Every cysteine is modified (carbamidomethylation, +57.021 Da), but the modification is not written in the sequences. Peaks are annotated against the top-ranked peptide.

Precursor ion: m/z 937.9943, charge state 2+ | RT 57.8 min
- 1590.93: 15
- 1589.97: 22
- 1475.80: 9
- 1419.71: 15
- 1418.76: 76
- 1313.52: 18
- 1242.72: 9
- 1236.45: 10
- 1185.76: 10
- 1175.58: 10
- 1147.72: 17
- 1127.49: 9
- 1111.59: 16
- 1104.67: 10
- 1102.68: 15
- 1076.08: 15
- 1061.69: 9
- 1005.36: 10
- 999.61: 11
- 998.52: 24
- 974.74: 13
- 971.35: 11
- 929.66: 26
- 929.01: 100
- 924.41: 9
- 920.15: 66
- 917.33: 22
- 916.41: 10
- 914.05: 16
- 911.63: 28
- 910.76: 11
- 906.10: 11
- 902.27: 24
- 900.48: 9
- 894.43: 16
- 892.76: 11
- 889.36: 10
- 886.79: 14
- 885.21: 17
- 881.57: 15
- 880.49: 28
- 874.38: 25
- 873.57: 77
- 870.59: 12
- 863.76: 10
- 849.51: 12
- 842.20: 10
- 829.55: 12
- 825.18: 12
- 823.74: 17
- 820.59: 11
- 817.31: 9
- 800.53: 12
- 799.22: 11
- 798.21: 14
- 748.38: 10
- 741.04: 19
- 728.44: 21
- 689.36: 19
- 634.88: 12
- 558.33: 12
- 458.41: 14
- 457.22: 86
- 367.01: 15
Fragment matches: y4 at 457.22 | y7 +AAE at 728.44 | y9 +AA at 870.59 | y10 +Q at 998.52 | y11 +I at 1111.59 | y12 +M at 1242.72 | y13 +A at 1313.52 | y15 +YL at 1589.97 | y16 2+ +R at 873.57 | b8 at 1005.36 | b10 +AA at 1147.72 | b13 +AAE at 1418.76 | b14 +G at 1475.80 | a7 at 849.51 | p-H2O 2+ at 929.01 | y4 isotope at 458.41 | y10 isotope at 999.61 | b13 isotope at 1419.71 | y15 isotope at 1590.93
Sequence: ERYLAMIQAAAAEGPQR
Conf.: confident
Alternative assignments: none close
Theoretical neutral mass: 1873.9469 Da | Error: +14.5 ppm | Share of listed intensity explained: 45% | Cleavages seen: 10 of 16 | Measured neutral mass: 1873.974 Da | Stretches of unproven order: Y3-L4, A11-E13, P15-R17

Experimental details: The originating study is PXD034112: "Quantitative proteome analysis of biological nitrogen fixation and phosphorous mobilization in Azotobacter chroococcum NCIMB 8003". Label-free quantitative proteomics of the free-living diazotroph Azotobacter chroococcum grown under nitrogen-fixing (diazotrophic) and/or phosphorus-mobilizing conditions. Cells were sampled at matched growth and consumption rates to compare proteome changes between conditions. The dataset was later reanalysed to test how statistical methods affect functional enrichment. Recorded for this sample: organism: Azotobacter chroococcum; strain: NCIMB 8003; material: cells. The protease used was trypsin. Instrument = Orbitrap Fusion; fragmentation = CID. Expect fragment mass errors of up to 0.5 m/z.